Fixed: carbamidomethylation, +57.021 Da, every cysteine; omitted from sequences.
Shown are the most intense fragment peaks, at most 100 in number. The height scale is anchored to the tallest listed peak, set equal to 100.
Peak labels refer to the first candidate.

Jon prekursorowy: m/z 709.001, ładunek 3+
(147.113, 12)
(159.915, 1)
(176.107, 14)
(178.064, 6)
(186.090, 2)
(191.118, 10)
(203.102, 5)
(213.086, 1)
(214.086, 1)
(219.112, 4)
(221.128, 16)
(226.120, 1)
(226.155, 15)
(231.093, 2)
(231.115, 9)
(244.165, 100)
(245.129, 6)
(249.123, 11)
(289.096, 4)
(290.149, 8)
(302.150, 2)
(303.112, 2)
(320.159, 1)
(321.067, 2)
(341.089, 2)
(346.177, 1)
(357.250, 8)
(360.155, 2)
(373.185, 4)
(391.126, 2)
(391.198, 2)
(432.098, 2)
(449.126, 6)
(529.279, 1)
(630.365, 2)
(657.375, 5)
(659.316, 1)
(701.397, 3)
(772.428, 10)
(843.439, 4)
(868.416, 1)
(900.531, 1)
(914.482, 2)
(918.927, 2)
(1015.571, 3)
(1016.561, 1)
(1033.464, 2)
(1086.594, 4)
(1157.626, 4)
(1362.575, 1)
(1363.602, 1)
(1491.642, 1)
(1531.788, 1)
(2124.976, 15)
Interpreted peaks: y1 +K = 147.113; y2 +P = 244.165; y3 +L = 357.250; y5 +CL = 630.365; y6 +A = 701.397; y7 +A = 772.428; y8 +K = 900.531; y9 +D = 1015.571; y10 +A = 1086.594; y11 +A = 1157.626; b3 +AAF = 290.149; b4 +T = 391.198; y2-H2O = 226.155; b4-H2O = 373.185; prec = 2124.976; int. AF-CO = 191.118; int. AF = 219.112; int. FT-CO = 221.128; int. FT = 249.123; int. CQ = 289.096; int. AFT-H2O = 302.150; int. AAC = 303.112; int. AFT = 320.159; int. CC = 321.067; int. TEC = 391.126; int. CCQ = 449.126
Suggested sequence: AAFTECCQAADKAACLLPK [99%]
Mods: only the fixed ones
Calculated mass: 2123.9802 Da
Cleavages seen: 12 of 18
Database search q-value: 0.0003
From protein: Albumin (ALB, P02768)
Residues: 187-205
Precursor neutral mass: 2123.981 Da
Stretches of unproven order: A1-F3, E5-Q8, C15-L16

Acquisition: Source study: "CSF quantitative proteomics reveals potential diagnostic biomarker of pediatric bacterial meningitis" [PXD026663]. The sample was obtained from Homo sapiens. The sample: material: cerebrospinal fluid. Proteins were digested with trypsin. Instrument used: Q Exactive. The peak lists were processed by MaxQuant, which moves fragments of known charge to their 1+ m/z.